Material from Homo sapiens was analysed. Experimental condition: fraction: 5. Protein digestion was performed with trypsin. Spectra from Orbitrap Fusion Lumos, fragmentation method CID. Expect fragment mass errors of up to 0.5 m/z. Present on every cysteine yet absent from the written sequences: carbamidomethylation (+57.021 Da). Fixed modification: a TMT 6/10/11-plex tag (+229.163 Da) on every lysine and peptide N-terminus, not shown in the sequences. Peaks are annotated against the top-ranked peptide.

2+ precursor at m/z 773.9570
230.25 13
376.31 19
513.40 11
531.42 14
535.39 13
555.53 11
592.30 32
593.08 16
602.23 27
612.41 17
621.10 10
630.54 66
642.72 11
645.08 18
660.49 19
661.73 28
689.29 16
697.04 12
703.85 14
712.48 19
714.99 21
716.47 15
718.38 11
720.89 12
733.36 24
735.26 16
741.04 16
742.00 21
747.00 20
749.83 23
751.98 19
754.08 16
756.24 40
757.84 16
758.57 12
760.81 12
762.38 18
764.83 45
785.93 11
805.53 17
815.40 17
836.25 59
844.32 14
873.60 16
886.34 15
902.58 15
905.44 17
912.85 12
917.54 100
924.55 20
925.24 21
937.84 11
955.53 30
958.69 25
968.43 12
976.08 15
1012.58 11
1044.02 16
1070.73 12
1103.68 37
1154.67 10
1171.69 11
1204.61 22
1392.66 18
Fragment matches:
376.31,y1
592.30,y3
917.54,y6
1103.68,y8
1204.61,y9
531.42,b3
630.54,b4
955.53,b7
1171.69,b9
689.29,y4-H2O
513.40,b3-H2O
612.41,b4-H2O
764.83,precursor-H2O 2+
ID: ITSVPLDSEK (almost certain, 99%)
Formula: C63[13C]8H121N13[15N]2O22
Calculated mass: 1545.9020 Da
Share of listed intensity explained: 32%
From protein: Rho GTPase-activating protein 32 (ARHGAP32, A7KAX9)
Precursor neutral mass: 1545.899 Da
Residues the ladder does not order: P5-D7, S8-E9